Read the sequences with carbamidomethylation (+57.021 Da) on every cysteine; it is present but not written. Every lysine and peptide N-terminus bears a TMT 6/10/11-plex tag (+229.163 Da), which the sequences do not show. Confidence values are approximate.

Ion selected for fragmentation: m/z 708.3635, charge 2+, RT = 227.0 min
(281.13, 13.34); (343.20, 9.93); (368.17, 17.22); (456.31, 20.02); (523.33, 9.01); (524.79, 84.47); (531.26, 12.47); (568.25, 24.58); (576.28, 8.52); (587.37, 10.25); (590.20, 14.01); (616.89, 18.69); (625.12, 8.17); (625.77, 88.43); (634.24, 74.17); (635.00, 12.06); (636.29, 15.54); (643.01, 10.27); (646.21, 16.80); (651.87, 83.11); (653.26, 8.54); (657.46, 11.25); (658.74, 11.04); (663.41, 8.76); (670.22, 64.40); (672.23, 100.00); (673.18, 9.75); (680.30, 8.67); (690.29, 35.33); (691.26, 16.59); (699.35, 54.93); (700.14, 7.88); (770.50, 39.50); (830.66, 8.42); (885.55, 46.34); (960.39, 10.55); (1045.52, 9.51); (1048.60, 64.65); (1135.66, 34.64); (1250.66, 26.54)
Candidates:
1) IISNLDYSDF | 0.99
Modifications: only the fixed ones; Formula: C62[13C]4H99N12[15N]O21; Calculated monoisotopic mass: 1414.7183 Da; Bonds covered: 8 of 9; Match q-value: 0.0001; Source protein: acylphosphatase (Acyp1, A0A0G2K899); Residues: 201-210; Species: Rattus norvegicus; Neutral mass: 1414.712 Da; Residues whose order the peaks leave open: S3-N4
Fragment annotation: 281.13 y2, 343.20 b1, 368.17 y3, 456.31 b2, 531.26 y4, 646.21 y5, 657.46 b4, 699.35 p-18^2+, 770.50 b5, 885.55 b6, 960.39 y8, 1048.60 b7, 1135.66 b8, 1250.66 b9

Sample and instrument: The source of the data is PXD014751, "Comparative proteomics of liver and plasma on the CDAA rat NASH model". Biological source: Rattus norvegicus. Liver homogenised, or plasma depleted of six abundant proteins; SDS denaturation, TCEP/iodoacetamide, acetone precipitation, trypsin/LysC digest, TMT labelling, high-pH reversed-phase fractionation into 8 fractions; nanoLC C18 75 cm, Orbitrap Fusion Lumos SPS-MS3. The sample: strain: Han Wistar (RjHan:WI); time: 12 weeks on diet; diet: CDAA and CSAA animals mixed in one TMT plex. The protein sample was treated with trypsin for digestion. These are CID spectra acquired on Orbitrap Fusion Lumos. Low-resolution MS/MS; allow 0.5 m/z on fragment masses.